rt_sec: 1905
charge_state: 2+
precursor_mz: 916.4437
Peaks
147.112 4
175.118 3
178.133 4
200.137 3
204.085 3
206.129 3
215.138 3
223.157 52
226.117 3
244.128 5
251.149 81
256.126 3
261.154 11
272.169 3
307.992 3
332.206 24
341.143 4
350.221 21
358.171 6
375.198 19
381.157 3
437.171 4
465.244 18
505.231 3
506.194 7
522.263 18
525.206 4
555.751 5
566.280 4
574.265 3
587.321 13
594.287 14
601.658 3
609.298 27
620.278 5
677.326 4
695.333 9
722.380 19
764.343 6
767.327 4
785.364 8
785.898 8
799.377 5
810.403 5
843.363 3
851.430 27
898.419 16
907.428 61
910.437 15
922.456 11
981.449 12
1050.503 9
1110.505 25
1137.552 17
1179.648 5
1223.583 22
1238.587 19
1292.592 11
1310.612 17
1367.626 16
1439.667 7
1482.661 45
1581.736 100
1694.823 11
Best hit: HLVDETSQAELSFNNK
Confidence: 99%
Other candidates: none close
Modified residues: none | Elemental formula: C78H122N22O29 | Theoretical neutral mass: 1830.8748 Da | Error: -1.1 ppm | Cleavages seen: 15 of 15 | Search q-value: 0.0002 | Neutral mass: 1830.873 Da | Stretches of unproven order: none
Ion assignments:
mz,ion
147.112,y1
223.157,a2
244.128,y2-NH3
251.149,b2
261.154,y2
332.206,b3-H2O
350.221,b3
358.171,y3-NH3
375.198,y3
465.244,b4
505.231,y4-NH3
522.263,y4
555.751,b10^2
594.287,b5
609.298,y5
677.326,b6-H2O
695.333,b6
722.380,y6
764.343,b7-H2O
851.430,y7
907.428,precursor-H2O^2
910.437,b8
922.456,y8
981.449,b9
1050.503,y9
1110.505,b10
1137.552,y10
1223.583,b11
1238.587,y11
1292.592,b12-H2O
1310.612,b12
1367.626,y12
1439.667,b13-H2O
1482.661,y13
1581.736,y14
1694.823,y15

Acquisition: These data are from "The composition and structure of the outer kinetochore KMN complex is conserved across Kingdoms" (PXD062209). The sample material stems from Arabidopsis thaliana. Conditions of this sample: material: cell suspension culture; extract: GSrhino affinity purification, on-bead digest. Digested with trypsin. Tandem mass spectra were obtained on Q Exactive.